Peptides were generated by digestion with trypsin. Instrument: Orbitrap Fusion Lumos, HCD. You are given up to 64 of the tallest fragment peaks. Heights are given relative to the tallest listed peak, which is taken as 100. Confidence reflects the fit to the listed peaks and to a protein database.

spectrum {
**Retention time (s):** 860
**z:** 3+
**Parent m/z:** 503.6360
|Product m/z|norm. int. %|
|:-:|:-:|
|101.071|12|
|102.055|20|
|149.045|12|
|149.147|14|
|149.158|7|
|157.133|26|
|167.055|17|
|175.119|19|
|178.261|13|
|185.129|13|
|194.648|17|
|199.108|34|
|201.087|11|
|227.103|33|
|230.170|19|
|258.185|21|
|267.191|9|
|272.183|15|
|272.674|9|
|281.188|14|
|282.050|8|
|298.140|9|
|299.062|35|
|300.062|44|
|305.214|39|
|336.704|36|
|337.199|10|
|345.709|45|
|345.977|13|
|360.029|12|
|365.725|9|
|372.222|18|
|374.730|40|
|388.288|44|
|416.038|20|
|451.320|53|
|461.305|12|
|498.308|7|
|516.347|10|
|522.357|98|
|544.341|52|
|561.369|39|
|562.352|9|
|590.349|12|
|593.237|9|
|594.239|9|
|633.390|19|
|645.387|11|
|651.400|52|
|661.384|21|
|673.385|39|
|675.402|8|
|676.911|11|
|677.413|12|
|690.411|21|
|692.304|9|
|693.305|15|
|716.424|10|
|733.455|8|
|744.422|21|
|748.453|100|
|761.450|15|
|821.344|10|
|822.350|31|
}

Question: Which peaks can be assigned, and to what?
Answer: 101.07 a1, 102.06 imm(E), 199.11 int. PE-CO, 201.09 int. EA, 227.10 int. PE, 272.18 b2-H2O++, 272.67 b2-NH3++, 281.19 b2++, 298.14 int. EAP, 305.21 cleaved tag, 336.70 b3-H2O++, 337.20 b3-NH3++, 345.71 b3++, 365.73 y4-H2O++, 372.22 b4-H2O++, 374.73 y4++, 451.32 y1, 522.36 y2, 544.34 b2-NH3, 561.37 b2, 562.35 int. K[TMTpro]E, 633.39 y3-H2O, 651.40 y3, 673.39 b3-NH3, 690.41 b3, 733.46 a4, 744.42 b4-NH3, 748.45 y4, 761.45 b4

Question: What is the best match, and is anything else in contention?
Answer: QK[TMTpro]EAPEAK[TMTpro] 0.99

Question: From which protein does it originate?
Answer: Nucleolin (Ncl, P09405), residues 289 to 296.

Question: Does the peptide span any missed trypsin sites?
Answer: 1, C-terminal to K2.